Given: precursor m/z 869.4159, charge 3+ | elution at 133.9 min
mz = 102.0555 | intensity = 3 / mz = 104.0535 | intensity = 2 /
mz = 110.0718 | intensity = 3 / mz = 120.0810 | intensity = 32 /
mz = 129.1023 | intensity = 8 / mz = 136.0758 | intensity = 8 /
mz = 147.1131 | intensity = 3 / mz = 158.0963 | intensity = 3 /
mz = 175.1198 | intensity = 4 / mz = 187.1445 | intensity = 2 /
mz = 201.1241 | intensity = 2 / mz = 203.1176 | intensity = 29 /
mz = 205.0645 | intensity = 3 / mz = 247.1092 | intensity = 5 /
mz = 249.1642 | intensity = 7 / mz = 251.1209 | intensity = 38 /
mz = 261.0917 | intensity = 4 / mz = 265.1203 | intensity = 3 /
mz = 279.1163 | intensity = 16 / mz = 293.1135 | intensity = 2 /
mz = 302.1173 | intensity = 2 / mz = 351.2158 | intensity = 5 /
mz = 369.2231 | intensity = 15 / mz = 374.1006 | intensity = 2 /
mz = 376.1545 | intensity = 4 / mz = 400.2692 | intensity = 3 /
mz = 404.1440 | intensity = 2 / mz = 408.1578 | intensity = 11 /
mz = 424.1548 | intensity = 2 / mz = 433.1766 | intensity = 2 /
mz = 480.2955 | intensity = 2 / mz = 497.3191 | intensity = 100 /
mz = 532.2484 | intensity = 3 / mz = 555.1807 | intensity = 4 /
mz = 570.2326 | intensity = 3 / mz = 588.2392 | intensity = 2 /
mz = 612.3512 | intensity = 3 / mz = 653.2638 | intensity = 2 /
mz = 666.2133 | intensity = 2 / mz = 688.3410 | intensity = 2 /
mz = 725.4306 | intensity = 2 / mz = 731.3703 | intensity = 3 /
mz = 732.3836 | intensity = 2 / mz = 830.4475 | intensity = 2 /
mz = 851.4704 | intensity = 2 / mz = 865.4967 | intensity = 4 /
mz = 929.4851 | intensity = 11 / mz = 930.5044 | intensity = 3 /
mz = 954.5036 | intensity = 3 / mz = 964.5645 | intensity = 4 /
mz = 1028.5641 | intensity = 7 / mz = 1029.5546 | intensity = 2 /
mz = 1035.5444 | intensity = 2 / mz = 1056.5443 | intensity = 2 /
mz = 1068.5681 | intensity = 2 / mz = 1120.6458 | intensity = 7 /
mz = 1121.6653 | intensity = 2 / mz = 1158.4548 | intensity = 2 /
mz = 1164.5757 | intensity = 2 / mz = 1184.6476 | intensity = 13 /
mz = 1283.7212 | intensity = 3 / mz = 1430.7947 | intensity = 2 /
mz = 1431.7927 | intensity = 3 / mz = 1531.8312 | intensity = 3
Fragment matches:
y4	497.32
a2	251.12
F immonium	120.08
b2	279.12
y11	1184.65
y8	929.49
b3	408.16
y1-H2O	129.10
Y immonium	136.08
y9	1028.56
y4^2+	249.16
y11-CH4SO	1120.65
internal PPR	351.22
y8-CH4SO	865.50
internal ME	261.09
y9-CH4SO	964.56
internal M[Oxidation]DL	376.15
internal YEM[Oxidation]D	555.18
internal EY-CO	265.12
E immonium	102.06
y1	147.11
internal GM[Oxidation]	205.06
y12	1283.72
y14	1531.83
y3	400.27
y13 M+1	1431.79
y5	612.35
b9-H2O	1158.45
internal EY	293.11
internal GM[Oxidation]LD	433.18
internal MEY	424.15
y13	1430.79
y20^2+	1164.58
y6	725.43
M immonium	104.05
y4-NH3	480.30
Top hit: FMEYEM[Oxidation]DLTFVGVVGM[Oxidation]LDPPRK (99%)
PTMs: oxidation on M6 and oxidation on M16
Intensity explained: 75%
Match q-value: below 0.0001
Source protein: Sarcoplasmic/endoplasmic reticulum calcium ATPase 1 (Atp2a1, Q8R429)
Location: 584-605
Protein's organism: Mus musculus
Order taken from the database: F1-M2, Y4-L8, G12-V13, G15-M16, P20-R21

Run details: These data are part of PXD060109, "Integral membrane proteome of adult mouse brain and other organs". The sample derives from Mus musculus. Conditions of this sample: genotype: wild type; material: skeletal muscle; extract: integral membrane fraction (carbonate-extracted); time: adult. The proteins underwent trypsin digestion.